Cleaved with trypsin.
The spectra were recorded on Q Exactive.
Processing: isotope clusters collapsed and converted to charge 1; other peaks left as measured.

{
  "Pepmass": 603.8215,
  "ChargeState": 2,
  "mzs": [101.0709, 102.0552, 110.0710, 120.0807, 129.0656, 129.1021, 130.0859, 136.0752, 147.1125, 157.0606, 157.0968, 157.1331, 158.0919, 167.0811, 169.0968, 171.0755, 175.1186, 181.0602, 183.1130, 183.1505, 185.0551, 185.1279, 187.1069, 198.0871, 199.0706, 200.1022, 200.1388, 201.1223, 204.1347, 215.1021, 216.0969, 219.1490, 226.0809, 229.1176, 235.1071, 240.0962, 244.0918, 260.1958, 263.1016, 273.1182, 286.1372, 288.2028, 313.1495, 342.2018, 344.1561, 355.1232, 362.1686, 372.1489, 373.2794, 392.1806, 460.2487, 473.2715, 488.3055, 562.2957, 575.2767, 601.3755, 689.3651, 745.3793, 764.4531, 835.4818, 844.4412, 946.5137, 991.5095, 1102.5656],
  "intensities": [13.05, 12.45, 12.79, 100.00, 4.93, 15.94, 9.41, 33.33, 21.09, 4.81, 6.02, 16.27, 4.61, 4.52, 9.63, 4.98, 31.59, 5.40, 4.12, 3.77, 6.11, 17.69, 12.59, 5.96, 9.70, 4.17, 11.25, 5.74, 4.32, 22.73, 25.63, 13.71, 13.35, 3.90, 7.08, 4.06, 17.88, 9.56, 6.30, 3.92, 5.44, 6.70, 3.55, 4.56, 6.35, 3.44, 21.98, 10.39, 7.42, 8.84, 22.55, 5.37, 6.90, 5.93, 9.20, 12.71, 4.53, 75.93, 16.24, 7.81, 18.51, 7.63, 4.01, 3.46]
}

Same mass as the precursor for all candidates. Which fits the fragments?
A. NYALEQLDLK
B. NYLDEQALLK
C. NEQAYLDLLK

It is C, NEQAYLDLLK. Counting the matched b and y ions gives 3 for A, 3 for B and 8 for C.

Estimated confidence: near certain, 99%
Peak annotations: 147.1125 -> y1+ +K, 260.1958 -> y2+ +L, 373.2794 -> y3+ +L, 488.3055 -> y4+ +D, 764.4531 -> y6+ +YL, 835.4818 -> y7+ +A, 244.0918 -> b2+ +NE, 372.1489 -> b3+ +Q, 129.1021 -> y1-H2O+, 130.0859 -> y1-NH3+, 946.5137 -> y8-NH3+, 473.2715 -> y8-H2O++, 226.0809 -> b2-H2O+, 355.1232 -> b3-NH3+, 216.0969 -> a2+, 344.1561 -> a3+, 342.2018 -> int. LDL, 392.1806 -> int. YLD, 101.0709 -> imm Q, 102.0552 -> imm E, 136.0752 -> imm Y